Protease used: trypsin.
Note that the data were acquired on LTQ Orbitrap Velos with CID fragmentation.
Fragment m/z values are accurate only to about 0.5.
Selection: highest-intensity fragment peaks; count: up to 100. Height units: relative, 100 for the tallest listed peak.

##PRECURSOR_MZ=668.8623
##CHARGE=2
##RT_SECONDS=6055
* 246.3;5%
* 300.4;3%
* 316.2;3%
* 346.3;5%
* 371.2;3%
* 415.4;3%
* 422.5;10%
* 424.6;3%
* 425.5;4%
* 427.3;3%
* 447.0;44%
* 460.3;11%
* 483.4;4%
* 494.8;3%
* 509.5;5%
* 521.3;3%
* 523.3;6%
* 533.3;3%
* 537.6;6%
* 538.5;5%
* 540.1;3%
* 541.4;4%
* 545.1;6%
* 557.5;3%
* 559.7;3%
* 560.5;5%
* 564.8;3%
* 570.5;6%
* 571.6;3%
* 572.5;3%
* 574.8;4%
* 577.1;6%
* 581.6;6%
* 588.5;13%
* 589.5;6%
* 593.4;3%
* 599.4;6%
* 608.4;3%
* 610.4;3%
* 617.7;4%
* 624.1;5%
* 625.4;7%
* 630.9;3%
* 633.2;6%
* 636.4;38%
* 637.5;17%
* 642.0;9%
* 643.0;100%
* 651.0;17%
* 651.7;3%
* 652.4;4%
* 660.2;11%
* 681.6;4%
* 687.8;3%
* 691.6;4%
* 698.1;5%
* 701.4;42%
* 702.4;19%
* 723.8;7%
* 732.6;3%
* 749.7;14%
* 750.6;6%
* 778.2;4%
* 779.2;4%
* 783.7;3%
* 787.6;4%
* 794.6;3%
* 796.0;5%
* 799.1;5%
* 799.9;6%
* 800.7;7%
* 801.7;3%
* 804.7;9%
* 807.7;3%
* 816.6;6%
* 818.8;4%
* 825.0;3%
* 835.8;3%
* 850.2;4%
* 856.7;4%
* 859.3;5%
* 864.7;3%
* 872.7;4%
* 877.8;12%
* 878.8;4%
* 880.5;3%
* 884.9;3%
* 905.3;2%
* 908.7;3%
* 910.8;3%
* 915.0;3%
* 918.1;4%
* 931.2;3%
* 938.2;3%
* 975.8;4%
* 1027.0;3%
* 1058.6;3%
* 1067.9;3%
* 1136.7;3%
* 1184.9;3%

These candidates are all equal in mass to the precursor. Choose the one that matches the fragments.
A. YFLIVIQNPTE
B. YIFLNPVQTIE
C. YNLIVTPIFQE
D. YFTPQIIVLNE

YFLIVIQNPTE, labeled A. Matched ions (b and y): 11 for A, 6 for B, 3 for C and 4 for D.

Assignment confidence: very strong
Peak annotations:
346.3: y3
460.3: y4
537.6: b4
570.5: y5-18
571.6: y5-18 M+1
588.5: y5
589.5: y5 M+1
636.4: b5
637.5: b5 M+1
660.2: parent-18(2+)
701.4: y6
702.4: y6 M+1
749.7: b6
750.6: b6 M+1
877.8: b7
878.8: b7 M+1